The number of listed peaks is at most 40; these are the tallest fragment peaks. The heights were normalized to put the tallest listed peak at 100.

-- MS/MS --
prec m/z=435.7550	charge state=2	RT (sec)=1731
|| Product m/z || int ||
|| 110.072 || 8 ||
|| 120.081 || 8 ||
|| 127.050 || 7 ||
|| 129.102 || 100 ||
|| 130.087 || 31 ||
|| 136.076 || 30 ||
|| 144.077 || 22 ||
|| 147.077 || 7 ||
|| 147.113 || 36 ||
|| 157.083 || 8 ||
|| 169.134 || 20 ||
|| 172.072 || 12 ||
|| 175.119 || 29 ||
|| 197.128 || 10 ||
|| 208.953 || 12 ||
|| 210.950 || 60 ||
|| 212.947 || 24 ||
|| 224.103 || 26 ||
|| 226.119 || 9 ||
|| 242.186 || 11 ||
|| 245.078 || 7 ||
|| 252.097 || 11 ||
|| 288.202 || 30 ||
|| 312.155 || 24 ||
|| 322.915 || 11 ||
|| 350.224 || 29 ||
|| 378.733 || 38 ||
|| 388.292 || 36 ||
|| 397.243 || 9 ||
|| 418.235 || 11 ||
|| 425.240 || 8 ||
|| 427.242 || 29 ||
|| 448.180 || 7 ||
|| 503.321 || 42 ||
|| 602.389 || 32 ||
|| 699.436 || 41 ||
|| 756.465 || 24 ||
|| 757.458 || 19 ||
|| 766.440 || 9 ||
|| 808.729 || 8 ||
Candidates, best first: {"NGPVDLKK": "99%"}
PTMs: none; Elemental formula: C38H67N11O12; Precursor error: -1.9 ppm; Explained intensity: 62%; Bond coverage: 6 of 7; Species: Homo sapiens; Order taken from the database: L6-K7
Peak assignments: 147.113 -> y1 | 388.292 -> y3 | 503.321 -> y4 | 602.389 -> y5 | 699.436 -> y6 | 350.224 -> y6++ | 756.465 -> y7 | 378.733 -> y7++ | 172.072 -> b2 | 129.102 -> y1-H2O | 130.087 -> y1-NH3 | 252.097 -> b3-NH3 | 144.077 -> a2 | 427.242 -> parent-NH3++ | 169.134 -> internal PV-CO | 197.128 -> internal PV | 242.186 -> internal LK | 312.155 -> internal PVD | 425.240 -> internal PVDL

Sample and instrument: Source organism: Homo sapiens. Method used for fragmentation: HCD.